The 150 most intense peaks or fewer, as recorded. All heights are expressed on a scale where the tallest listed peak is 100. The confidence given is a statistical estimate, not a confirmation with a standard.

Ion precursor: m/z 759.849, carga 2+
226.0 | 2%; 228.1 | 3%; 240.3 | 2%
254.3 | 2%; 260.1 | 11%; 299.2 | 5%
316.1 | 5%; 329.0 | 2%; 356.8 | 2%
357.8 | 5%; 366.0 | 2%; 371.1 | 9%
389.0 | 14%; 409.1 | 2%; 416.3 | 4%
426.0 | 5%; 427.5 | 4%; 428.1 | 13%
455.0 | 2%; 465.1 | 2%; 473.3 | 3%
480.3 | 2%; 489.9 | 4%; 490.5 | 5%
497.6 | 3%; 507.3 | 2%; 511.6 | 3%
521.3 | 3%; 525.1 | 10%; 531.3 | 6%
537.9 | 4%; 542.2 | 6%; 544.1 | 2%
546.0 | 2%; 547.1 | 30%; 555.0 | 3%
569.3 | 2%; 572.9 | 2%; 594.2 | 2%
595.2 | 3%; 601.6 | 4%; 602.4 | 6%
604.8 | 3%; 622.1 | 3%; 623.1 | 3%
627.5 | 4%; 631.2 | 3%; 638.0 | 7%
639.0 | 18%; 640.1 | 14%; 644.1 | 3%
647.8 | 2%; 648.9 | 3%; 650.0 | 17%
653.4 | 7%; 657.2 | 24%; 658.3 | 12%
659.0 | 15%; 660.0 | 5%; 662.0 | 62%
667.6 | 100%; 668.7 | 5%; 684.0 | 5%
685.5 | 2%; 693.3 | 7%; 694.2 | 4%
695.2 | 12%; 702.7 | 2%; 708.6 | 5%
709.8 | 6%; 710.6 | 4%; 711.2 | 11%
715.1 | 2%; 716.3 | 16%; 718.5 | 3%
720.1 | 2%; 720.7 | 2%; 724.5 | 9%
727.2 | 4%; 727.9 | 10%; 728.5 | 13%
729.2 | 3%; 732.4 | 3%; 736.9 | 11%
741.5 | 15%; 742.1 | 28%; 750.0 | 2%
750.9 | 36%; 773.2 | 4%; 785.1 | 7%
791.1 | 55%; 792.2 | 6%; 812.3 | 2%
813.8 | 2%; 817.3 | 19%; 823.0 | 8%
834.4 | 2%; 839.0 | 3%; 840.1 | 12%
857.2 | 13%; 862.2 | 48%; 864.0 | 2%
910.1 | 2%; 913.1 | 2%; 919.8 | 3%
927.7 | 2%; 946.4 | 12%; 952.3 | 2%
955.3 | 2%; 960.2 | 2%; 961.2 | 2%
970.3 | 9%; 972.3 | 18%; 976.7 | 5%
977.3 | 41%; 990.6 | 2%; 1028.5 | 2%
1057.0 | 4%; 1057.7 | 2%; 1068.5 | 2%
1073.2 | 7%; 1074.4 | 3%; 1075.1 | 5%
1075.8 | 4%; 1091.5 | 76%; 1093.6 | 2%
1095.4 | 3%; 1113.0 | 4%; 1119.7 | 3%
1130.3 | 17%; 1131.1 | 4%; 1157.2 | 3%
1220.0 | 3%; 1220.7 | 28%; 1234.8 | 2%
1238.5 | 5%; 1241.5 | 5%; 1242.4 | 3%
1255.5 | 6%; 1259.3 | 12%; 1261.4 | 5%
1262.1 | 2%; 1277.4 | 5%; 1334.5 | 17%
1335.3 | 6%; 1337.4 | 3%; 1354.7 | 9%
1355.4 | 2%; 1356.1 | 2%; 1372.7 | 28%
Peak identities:
- 260.1: y2
- 299.2: b3
- 371.1: y3-H2O
- 389.0: y3
- 428.1: b4
- 525.1: b5-NH3
- 542.2: b5
- 547.1: y5
- 639.0: b6-H2O
- 657.2: b6
- 658.3: b6+i
- 662.0: y6
- 667.6: y12^2
- 711.2: b7-NH3
- 724.5: y13^2
- 750.9: prec-H2O^2
- 791.1: y7
- 792.2: y7+i
- 840.1: b8-NH3
- 857.2: b8
- 862.2: y8
- 955.3: b9-NH3
- 972.3: b9
- 977.3: y9
- 1091.5: y10
- 1130.3: b11
- 1131.1: b11+i
- 1259.3: b12
- 1334.5: y12
- 1335.3: y12+i
Candidates, best first:
  ALNENDAEDGTEIK | confident
Calculated monoisotopic mass: 1517.6845 Da; Matched intensity: 53%; Backbone bonds with an ion: 11 of 13; Observed mass: 1517.683 Da

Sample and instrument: Digestion protease: trypsin. These are CID spectra acquired on Orbitrap Fusion Lumos. Expect fragment mass errors of up to 0.5 m/z.